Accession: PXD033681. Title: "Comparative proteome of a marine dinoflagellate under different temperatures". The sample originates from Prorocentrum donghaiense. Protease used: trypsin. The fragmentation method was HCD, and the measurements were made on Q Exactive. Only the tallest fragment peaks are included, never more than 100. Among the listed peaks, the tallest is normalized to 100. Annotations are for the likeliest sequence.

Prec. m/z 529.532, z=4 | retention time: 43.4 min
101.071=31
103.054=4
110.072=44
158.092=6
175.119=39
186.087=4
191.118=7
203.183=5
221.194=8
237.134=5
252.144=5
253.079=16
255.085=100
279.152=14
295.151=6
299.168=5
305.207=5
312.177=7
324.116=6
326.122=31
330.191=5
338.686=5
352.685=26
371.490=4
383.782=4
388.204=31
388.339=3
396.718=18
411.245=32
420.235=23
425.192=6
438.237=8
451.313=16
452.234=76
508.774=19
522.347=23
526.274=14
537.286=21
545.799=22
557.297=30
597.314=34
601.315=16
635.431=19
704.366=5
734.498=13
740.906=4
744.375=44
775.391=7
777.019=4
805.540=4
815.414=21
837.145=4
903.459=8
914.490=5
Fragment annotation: 452.234 is b5(2+), 110.072 is imm(H), 744.375 is y6, 175.119 is y1, 597.314 is y5, 411.245 is y3, 388.204 is b4(2+), 101.071 is imm(Q), 557.297 is b2, 352.685 is b3(2+), 420.235 is b1, 537.286 is b7(2+), 815.414 is y7, 508.774 is b6(2+), 601.315 is b8(2+), 279.152 is b2(2+), 526.274 is y4, 903.459 is b5, 312.177 is y2, 775.391 is b4, 158.092 is y1-NH3, 295.151 is y2-NH3, 704.366 is b3, 914.490 is y8, 299.168 is int(QIG), 237.134 is int(VH), 186.087 is int(GQ)
Proposed peptide: [iTRAQ8plex]-DHFAQIGQVAFADVHR - 99%
Mods: an iTRAQ 8-plex tag on the N-terminus; Chemical formula: C88[13C]7H143N28[15N]O26; Theoretical neutral mass: 2114.0964 Da; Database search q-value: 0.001; Order not shown by the fragments: none